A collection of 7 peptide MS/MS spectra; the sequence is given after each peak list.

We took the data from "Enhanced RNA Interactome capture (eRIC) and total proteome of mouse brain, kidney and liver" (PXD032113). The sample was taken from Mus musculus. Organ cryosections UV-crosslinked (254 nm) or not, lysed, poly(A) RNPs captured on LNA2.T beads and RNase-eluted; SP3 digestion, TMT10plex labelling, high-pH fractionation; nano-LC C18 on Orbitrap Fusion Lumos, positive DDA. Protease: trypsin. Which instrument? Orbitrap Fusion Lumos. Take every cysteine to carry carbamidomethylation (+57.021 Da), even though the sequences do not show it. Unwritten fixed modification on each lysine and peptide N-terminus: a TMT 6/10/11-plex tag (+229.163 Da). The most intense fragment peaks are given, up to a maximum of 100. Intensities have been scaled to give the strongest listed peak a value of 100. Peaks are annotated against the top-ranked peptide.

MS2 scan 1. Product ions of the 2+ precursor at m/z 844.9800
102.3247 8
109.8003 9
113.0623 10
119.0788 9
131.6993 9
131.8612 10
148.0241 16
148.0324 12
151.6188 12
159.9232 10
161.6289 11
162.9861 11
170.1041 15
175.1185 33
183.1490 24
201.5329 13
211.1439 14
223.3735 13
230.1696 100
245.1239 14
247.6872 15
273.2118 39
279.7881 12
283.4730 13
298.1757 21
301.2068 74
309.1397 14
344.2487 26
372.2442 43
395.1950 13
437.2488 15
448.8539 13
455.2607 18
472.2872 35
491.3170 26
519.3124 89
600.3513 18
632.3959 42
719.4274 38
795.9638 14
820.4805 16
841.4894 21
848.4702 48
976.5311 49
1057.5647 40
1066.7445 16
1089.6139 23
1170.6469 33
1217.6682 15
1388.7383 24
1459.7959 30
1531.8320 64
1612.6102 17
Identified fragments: 175.1185 (y1 +R), 472.2872 (y4 +PLS), 600.3513 (y5 +Q), 841.4894 (y7 +QL), 1057.5647 (y9 +SE), 1170.6469 (y10 +L), 301.2068 (b1 +A), 372.2442 (b2 +A), 519.3124 (b3 +F), 632.3959 (b4 +L), 719.4274 (b5 +S), 848.4702 (b6 +E), 976.5311 (b7 +Q), 1089.6139 (b8 +L), 1217.6682 (b9 +Q), 245.1239 (y2-NH3), 455.2607 (y4-NH3), 273.2118 (a1), 344.2487 (a2), 491.3170 (a3), 820.4805 (a6), 183.1490 (internal-PL-CO), 211.1439 (internal-PL), 298.1757 (internal-PLS), 230.1696 (tag ion)
Candidate: AAFLSEQLQPLSR
ID confidence: near certain
Could also be: none
Modified residues: only the fixed ones; Formula: C73[13C]4H126N19[15N]O22; Precursor error: -0.3 ppm; Taxon: Mus musculus; Observed mass: 1687.945 Da; Stretches of unproven order: P10-S12

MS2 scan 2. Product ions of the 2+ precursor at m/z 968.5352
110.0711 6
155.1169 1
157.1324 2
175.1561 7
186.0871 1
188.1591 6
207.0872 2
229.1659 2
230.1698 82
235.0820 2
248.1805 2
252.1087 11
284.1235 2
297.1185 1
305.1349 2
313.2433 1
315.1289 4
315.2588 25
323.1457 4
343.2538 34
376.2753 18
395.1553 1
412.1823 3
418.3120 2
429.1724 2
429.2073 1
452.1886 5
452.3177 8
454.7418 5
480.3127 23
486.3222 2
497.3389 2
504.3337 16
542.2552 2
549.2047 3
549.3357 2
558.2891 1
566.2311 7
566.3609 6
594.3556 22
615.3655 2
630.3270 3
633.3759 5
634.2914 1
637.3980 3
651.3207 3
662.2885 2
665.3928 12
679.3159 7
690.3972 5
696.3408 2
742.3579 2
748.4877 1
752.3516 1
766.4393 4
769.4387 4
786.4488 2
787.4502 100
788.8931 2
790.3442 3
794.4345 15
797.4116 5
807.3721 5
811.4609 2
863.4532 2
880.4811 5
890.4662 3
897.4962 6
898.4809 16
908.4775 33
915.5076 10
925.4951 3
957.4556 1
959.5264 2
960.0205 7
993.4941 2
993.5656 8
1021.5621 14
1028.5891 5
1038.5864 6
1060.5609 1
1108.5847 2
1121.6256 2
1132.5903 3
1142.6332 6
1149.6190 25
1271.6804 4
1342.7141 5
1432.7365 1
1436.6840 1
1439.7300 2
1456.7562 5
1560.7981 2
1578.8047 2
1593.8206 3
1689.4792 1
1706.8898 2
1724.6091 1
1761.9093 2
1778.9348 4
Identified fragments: 376.2753 (y1 +K), 504.3337 (y2 +Q), 633.3759 (y3 +E), 690.3972 (y4 +G), 787.4502 (y5 +P), 915.5076 (y6 +Q), 1028.5891 (y7 +I), 1142.6332 (y8 +N), 1271.6804 (y9 +E), 1342.7141 (y10 +A), 1456.7562 (y11 +N), 1593.8206 (y12 +H), 797.4116 (y12++), 343.2538 (b1 +I), 480.3127 (b2 +H), 594.3556 (b3 +N), 665.3928 (b4 +A), 794.4345 (b5 +E), 908.4775 (b6 +N), 454.7418 (b6++), 1021.5621 (b7 +I), 1149.6190 (b8 +Q), 1432.7365 (b11 +PGE), 1560.7981 (b12 +Q), 486.3222 (y2-H2O), 615.3655 (y3-H2O), 769.4387 (y5-H2O), 897.4962 (y6-H2O), 898.4809 (y6-NH3), 1439.7300 (y11-NH3), 788.8931 (y12-NH3++), 890.4662 (b6-H2O), 1132.5903 (b8-NH3), 315.2588 (a1), 452.3177 (a2), 566.3609 (a3), 637.3980 (a4), 766.4393 (a5), 880.4811 (a6), 993.5656 (a7), 1121.6256 (a8), 959.5264 (precursor-H2O++), 960.0205 (precursor-NH3++), 186.0871 (internal-NA), 252.1087 (internal-HN), 284.1235 (internal-PGE), 297.1185 (internal-NAE-H2O), 315.1289 (internal-NAE), 323.1457 (internal-HNA), 412.1823 (internal-QPGE), 429.1724 (internal-NAEN), 452.1886 (internal-HNAE), 110.0711 (imm H), 230.1698 (tag ion)
Candidate: IHNAENIQPGEQK
ID confidence: near certain
Could also be: none
Modified residues: only the fixed ones; Formula: C78[13C]8H140N22[15N]2O26; Precursor error: -1.1 ppm; Taxon: Mus musculus; Observed mass: 1935.056 Da; Stretches of unproven order: none

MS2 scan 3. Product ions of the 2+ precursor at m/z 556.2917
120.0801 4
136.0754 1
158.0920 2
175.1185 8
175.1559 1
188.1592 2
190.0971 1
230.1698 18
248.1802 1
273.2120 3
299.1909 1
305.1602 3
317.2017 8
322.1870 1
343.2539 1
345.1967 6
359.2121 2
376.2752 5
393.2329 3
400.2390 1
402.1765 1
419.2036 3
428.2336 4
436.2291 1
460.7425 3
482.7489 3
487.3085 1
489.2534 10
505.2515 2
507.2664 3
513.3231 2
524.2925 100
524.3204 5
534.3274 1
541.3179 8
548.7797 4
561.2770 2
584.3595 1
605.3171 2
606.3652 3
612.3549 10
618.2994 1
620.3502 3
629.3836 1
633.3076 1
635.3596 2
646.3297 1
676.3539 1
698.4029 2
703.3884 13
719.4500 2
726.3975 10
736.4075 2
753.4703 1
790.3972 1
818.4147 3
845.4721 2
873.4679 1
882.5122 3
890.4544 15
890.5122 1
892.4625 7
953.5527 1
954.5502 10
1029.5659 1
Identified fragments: 175.1185 (y1 +R), 322.1870 (y2 +F), 436.2291 (y3 +N), 507.2664 (y4 +A), 620.3502 (y5 +L), 345.1967 (b1 +D), 605.3171 (b3 +M[Oxidation]L), 676.3539 (b4 +A), 790.3972 (b5 +N), 158.0920 (y1-NH3), 305.1602 (y2-NH3), 419.2036 (y3-NH3), 489.2534 (y4-H2O), 703.3884 (y6-CH4SO), 428.2336 (b2-CH4SO), 541.3179 (b3-CH4SO), 612.3549 (b4-CH4SO), 726.3975 (b5-CH4SO), 873.4679 (b6-CH4SO), 317.2017 (a1), 524.2925 (precursor-CH4SO++), 120.0801 (imm F), 230.1698 (tag ion)
Candidate: DM[Oxidation]LANFR
ID confidence: very likely
Could also be: none
Modified residues: oxidation on M2; Formula: C45[13C]4H79N12[15N]O14S; Precursor error: -0.6 ppm; Taxon: Mus musculus; Observed mass: 1110.569 Da; Stretches of unproven order: none

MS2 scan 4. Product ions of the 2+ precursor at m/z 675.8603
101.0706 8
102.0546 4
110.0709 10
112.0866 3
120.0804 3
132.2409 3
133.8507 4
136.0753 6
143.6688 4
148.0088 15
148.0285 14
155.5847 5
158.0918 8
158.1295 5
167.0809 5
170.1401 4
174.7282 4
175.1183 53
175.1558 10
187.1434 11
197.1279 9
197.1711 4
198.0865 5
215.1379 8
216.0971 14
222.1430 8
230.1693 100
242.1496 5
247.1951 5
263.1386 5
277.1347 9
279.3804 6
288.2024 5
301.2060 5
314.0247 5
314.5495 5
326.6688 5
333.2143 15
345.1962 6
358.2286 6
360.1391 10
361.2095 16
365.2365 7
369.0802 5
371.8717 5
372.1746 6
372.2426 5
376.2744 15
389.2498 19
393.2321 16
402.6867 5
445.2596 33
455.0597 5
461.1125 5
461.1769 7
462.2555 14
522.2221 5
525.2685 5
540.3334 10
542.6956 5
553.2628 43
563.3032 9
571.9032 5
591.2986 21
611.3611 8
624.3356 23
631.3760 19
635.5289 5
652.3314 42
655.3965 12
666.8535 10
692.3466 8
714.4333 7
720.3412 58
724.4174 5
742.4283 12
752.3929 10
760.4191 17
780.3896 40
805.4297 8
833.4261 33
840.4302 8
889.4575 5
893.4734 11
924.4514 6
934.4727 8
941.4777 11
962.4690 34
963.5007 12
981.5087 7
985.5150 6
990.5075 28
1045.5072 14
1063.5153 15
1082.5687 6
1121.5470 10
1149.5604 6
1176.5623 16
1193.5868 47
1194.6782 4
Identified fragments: 175.1183 (y1 +R), 288.2024 (y2 +L), 389.2498 (y3 +T), 631.3760 (y5 +LE), 760.4191 (y6 +E), 889.4575 (y7 +E), 990.5075 (y8 +T), 361.2095 (b1 +M), 462.2555 (b2 +T), 591.2986 (b3 +E), 720.3412 (b4 +E), 833.4261 (b5 +L), 962.4690 (b6 +E), 1063.5153 (b7 +T), 158.0918 (y1-NH3), 1045.5072 (b7-H2O), 333.2143 (a1), 563.3032 (a3), 692.3466 (a4), 805.4297 (a5), 934.4727 (a6), 666.8535 (precursor-H2O++), 360.1391 (internal-TEE), 372.1746 (internal-EEL), 102.0546 (imm E), 112.0866 (imm R-NH3), 230.1693 (tag ion)
Candidate: MTEELETLR
ID confidence: near certain
Could also be: none
Modified residues: only the fixed ones; Formula: C54[13C]4H100N13[15N]O20S; Precursor error: -0.2 ppm; Taxon: Mus musculus; Observed mass: 1349.706 Da; Stretches of unproven order: none

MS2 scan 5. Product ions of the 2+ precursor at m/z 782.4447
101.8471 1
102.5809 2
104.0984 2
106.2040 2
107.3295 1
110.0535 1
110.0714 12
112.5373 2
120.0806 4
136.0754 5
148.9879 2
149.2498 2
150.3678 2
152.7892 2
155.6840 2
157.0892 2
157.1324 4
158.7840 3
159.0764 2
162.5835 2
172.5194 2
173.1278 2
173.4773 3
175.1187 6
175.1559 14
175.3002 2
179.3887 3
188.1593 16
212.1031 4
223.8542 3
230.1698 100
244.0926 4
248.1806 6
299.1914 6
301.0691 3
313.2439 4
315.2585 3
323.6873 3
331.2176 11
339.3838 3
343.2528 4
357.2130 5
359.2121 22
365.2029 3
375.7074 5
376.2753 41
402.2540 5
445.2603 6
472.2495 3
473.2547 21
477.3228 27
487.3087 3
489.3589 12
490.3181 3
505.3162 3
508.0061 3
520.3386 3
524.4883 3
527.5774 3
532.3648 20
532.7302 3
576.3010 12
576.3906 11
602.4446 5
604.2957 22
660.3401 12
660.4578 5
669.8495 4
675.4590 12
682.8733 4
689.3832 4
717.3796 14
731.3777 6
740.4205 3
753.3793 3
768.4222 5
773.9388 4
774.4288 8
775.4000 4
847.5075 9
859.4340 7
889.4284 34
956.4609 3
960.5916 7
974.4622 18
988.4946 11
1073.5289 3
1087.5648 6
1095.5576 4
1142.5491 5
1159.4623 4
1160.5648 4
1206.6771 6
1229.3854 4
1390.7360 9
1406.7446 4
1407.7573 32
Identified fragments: 376.2753 (y1 +K), 477.3228 (y2 +T), 576.3906 (y3 +V), 675.4590 (y4 +V), 847.5075 (y6 +GD), 960.5916 (y7 +L), 359.2121 (b1 +E), 473.2547 (b2 +N), 604.2957 (b3 +M), 717.3796 (b4 +L), 889.4284 (b6 +GD), 988.4946 (b7 +V), 1087.5648 (b8 +V), 331.2176 (a1), 445.2603 (a2), 576.3010 (a3), 689.3832 (a4), 230.1698 (tag ion)
Candidate: ENMLGDVVTK
ID confidence: near certain
Could also be: none
Modified residues: only the fixed ones; Formula: C62[13C]8H120N14[15N]2O21S; Precursor error: +0.3 ppm; Taxon: Mus musculus; Observed mass: 1562.875 Da; Stretches of unproven order: G5-D6

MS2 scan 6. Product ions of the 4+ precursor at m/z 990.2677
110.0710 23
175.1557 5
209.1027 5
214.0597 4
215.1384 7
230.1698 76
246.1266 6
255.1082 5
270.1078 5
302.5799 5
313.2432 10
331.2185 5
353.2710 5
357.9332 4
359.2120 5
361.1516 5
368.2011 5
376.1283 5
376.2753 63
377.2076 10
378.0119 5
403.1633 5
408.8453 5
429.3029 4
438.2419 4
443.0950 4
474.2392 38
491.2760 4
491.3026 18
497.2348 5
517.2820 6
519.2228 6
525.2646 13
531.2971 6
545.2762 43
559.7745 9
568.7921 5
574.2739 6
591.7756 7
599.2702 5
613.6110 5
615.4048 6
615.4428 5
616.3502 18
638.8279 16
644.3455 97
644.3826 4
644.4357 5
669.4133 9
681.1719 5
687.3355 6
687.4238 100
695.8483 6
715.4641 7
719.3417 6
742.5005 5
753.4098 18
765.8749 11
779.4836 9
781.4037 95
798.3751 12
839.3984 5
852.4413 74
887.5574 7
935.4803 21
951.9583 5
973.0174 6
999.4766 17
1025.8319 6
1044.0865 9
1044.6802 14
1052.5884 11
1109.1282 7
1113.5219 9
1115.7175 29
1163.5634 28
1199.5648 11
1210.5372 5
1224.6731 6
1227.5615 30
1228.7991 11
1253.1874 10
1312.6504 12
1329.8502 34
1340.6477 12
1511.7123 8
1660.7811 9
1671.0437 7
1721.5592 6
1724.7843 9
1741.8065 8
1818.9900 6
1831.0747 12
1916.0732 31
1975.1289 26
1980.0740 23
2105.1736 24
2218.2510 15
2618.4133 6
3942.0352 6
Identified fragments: 376.2753 (y1 +K), 491.3026 (y2 +D), 687.4238 (y4 +PV), 1044.6802 (y5 +K), 1115.7175 (y6 +A), 1228.7991 (y7 +L), 1329.8502 (y8 +T), 779.4836 (y10++ +EV), 1671.0437 (y11 +L), 1831.0747 (y12 +C), 1975.1289 (y14 +GS), 1052.5884 (y15++ +E), 1109.1282 (y16++ +L), 2618.4133 (y20), 359.2120 (b1 +E), 474.2392 (b2 +D), 545.2762 (b3 +A), 644.3455 (b4 +V), 781.4037 (b5 +H), 852.4413 (b6 +A), 999.4766 (b7 +M[Oxidation]), 1113.5219 (b8 +N), 1227.5615 (b9 +N), 1340.6477 (b10 +L), 1511.7123 (b12 +NG), 1741.8065 (b14 +TE), 669.4133 (y4-H2O), 935.4803 (b7-CH4SO), 1163.5634 (b9-CH4SO), 1210.5372 (b9-NH3), 719.3417 (b11-NH3++), 798.3751 (b13-NH3++), 1724.7843 (b14-NH3), 331.2185 (a1), 517.2820 (a3), 616.3502 (a4), 753.4098 (a5), 1199.5648 (a9), 1312.6504 (a10), 209.1027 (internal-HA), 215.1384 (internal-TL), 361.1516 (internal-SCL), 376.1283 (internal-M[Oxidation]NN), 403.1633 (internal-CLE), 429.3029 (internal-AK), 110.0710 (imm H), 230.1698 (tag ion)
Candidate: EDAVHAM[Oxidation]NNLNGTELEGSCLEVTLAKPVDK
ID confidence: near certain
Could also be: none
Modified residues: oxidation on M7; Formula: C160[13C]12H284N41[15N]3O57S2; Precursor error: -0.4 ppm; Taxon: Mus musculus; Observed mass: 3957.042 Da; Stretches of unproven order: N11-G12, T13-E14, G17-S18, E21-V22, P27-V28

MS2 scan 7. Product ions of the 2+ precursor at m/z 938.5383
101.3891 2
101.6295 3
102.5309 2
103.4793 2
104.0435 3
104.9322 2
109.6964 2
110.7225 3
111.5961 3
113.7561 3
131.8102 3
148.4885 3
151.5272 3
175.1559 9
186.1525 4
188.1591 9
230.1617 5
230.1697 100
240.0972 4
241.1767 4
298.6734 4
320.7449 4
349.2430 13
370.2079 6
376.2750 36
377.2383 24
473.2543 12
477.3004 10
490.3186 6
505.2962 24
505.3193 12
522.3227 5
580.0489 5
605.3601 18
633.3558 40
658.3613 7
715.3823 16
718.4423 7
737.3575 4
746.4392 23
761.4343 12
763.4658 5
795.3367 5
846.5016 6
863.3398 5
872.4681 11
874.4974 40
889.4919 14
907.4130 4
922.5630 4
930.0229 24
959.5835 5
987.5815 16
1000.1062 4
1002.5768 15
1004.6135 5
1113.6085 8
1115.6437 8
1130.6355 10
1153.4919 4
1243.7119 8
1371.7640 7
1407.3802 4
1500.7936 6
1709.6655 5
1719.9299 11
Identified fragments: 376.2750 (y1 +K), 505.3193 (y2 +E), 761.4343 (y4 +QQ), 889.4919 (y5 +Q), 1002.5768 (y6 +L), 1130.6355 (y7 +Q), 377.2383 (b1 +F), 505.2962 (b2 +Q), 633.3558 (b3 +Q), 746.4392 (b4 +L), 874.4974 (b5 +Q), 987.5815 (b6 +L), 1115.6437 (b7 +Q), 1371.7640 (b9 +QQ), 1500.7936 (b10 +E), 872.4681 (y5-NH3), 1113.6085 (y7-NH3), 349.2430 (a1), 477.3004 (a2), 605.3601 (a3), 718.4423 (a4), 846.5016 (a5), 959.5835 (a6), 930.0229 (precursor-NH3++), 370.2079 (internal-QQL), 230.1697 (tag ion)
Candidate: FQQLQLQQQEK
ID confidence: near certain
Could also be: none
Modified residues: only the fixed ones; Formula: C78[13C]8H140N20[15N]2O24; Precursor error: +0.0 ppm; Taxon: Mus musculus; Observed mass: 1875.062 Da; Stretches of unproven order: none